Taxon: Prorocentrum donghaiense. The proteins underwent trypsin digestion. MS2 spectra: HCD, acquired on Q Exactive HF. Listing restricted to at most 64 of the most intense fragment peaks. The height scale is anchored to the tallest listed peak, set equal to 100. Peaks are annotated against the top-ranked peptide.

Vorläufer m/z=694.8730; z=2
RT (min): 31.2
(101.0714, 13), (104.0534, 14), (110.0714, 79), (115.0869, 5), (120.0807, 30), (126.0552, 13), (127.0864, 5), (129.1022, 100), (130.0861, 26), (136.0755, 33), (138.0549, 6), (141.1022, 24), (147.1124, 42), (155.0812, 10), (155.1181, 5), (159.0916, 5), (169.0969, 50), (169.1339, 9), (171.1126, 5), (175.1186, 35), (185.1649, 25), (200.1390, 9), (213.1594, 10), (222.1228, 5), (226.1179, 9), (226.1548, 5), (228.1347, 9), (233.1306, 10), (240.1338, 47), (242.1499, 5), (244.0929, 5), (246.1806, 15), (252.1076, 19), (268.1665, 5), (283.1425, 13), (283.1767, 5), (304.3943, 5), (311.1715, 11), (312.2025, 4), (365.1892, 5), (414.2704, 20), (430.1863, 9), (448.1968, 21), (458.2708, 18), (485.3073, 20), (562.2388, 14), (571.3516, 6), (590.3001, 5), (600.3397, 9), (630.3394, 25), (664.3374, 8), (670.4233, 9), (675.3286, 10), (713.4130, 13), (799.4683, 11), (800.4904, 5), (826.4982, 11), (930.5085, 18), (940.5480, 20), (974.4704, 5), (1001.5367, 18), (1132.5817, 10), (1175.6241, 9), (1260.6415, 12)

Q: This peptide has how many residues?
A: A total of 13 residues.

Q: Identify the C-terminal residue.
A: Residue: arginine (R).

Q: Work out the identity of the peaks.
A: 104.05 [imm(M)], 169.10 [b2-NH3], 175.12 [y1], 240.13 [b3-NH3], 458.27 [y4], 571.35 [y5], 670.42 [y6], 799.47 [y7], 930.51 [y8], 1001.54 [y9], 1132.58 [y10], 1260.64 [y12]

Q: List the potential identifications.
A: KGAMAMEVIPVSR
Match probability: 99%
Other contenders: none

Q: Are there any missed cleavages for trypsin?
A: 1 skipped, after K1.

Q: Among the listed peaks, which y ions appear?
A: y1, y4, y5, y6, y7, y8, y9, y10 and y12.

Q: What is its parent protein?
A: Peptidylprolyl isomerase (PCOR1329_LOCUS679, A0ABN9PFQ0, Prorocentrum cordatum), residues 92 to 104 (shared; other genes: 9).